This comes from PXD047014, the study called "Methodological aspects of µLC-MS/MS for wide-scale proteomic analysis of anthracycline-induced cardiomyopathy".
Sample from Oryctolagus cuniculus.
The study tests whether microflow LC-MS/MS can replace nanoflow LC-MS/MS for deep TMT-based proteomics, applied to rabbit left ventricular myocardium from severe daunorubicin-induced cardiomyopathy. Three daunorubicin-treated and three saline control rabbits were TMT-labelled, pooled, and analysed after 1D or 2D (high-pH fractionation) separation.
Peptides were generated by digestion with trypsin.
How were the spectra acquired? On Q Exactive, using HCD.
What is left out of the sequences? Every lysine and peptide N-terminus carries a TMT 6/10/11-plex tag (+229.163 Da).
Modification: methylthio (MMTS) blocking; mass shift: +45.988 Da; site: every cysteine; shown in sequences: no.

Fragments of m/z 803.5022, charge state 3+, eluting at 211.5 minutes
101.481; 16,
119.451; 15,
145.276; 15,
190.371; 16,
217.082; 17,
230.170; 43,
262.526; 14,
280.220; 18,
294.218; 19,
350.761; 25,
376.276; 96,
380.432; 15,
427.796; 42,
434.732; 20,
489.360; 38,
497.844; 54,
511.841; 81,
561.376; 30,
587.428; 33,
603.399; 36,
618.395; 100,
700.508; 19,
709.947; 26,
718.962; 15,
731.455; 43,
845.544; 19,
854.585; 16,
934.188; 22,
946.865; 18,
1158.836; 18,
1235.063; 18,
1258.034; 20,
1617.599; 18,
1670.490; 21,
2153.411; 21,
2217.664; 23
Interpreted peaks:
y1 +K 376.276
y2 +I 489.360
y3 +N 603.399
y4 +Q 731.455
b1 +K 587.428
b1++ 294.218
b2 +L 700.508
b2++ 350.761
b4 +PG 854.585
b4++ 427.796
b6++ +PA 511.841
b7++ +V 561.376
b8++ +N 618.395
b10-NH3++ 709.947
int(SE) 217.082
tag ion 230.170
Match: KLPGPAVNLSEIQNIK
Estimated confidence: 0.99
PTMs: only the fixed ones
Theoretical neutral mass: 2407.4771 Da
Precursor error: +3.2 ppm
Share of listed intensity explained: 63%
Bond coverage: 10 of 15
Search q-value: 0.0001
From protein: Small muscular protein (SMPX, G1SG93)
Organism: Oryctolagus cuniculus
Measured neutral mass: 2407.485 Da
Order not shown by the fragments: P3-G4, P5-A6, L9-I12